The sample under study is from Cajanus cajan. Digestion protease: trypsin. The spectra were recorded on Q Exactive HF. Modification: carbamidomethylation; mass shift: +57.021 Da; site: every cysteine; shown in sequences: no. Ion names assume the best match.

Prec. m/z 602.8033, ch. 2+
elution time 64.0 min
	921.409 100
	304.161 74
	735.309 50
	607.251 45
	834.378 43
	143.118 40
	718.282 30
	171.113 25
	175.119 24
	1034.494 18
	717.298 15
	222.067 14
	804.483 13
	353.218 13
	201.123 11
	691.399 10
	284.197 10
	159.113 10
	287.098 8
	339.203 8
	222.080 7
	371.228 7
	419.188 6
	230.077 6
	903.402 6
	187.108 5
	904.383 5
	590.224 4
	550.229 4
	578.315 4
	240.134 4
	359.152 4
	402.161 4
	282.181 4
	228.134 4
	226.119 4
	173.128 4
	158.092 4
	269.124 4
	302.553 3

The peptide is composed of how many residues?
A total of 11 residues.

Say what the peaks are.
175.12  y(1) +R
304.16  y(2) +E
419.19  y(3) +D
550.23  y(4) +M
607.25  y(5) +G
735.31  y(6) +Q
834.38  y(7) +V
921.41  y(8) +S
1034.49  y(9) +L
171.11  b(2) +GL
284.20  b(3) +L
371.23  b(4) +S
158.09  y(1)-NH3
402.16  y(3)-NH3
590.22  y(5)-NH3
717.30  y(6)-H2O
718.28  y(6)-NH3
359.15  y(6)-H2O++
903.40  y(8)-H2O
904.38  y(8)-NH3
353.22  b(4)-H2O
143.12  a(2)
159.11  SV-CO internal
173.13  LS-CO internal
187.11  SV internal
201.12  LS internal
228.13  VQ internal

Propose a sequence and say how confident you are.
- GLLSVQGMDER (99%)

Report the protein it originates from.
COBW domain-containing protein 1 (KK1_008156, A0A151U838), residues 394 to 404.

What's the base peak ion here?
The peak at m/z 921.409 is the ion y(8), which here means the last 8 residues (SVQGMDER), charge 1+.

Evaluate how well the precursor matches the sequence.
Taking 602.8032 as the calculated m/z, the error equals +0.2 ppm.

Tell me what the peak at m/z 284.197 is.
The signal at m/z 284.197 corresponds to b(3), namely the first 3 residues (GLL), charge 1+.